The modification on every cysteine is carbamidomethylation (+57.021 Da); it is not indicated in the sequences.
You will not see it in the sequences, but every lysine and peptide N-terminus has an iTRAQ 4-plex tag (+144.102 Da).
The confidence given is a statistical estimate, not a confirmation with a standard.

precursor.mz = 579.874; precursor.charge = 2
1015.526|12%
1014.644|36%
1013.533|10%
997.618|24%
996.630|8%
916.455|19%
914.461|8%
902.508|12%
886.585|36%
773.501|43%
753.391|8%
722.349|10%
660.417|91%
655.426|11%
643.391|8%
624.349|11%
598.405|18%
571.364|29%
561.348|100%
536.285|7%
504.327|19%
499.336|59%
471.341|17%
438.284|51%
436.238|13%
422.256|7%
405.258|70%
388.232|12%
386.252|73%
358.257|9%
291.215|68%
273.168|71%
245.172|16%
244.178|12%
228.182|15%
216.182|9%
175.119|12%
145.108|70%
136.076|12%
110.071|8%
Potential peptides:
#1 QLIVGVNK: strong, 85%
#2 QILVGVNK: very weak, 15%
I/L variants: identical fragment masses.
Molecular formula: C47[13C]6H95N13[15N]2O13
Calculated monoisotopic mass: 1157.7376 Da
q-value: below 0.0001
Observed mass: 1157.733 Da
Stretches of unproven order: none
Identified fragments for the first candidate: cleaved tag 145.108; a1 245.172; b1 273.168; y1 291.215; a2 358.257; b2 386.252; y2-NH3 388.232; y2 405.258; a3 471.341; b3 499.336; y3 504.327; y4 561.348; prec-NH3++ 571.364; b4 598.405; y5-NH3 643.391; b5 655.426; y5 660.417; y6 773.501; y7 886.585

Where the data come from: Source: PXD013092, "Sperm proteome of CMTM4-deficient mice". The biological material was derived from Mus musculus. Sample conditions: material: sperm; itraq mix: Cmtm4 knockout and wild type. Digest: trypsin. MS instrument: Q Exactive.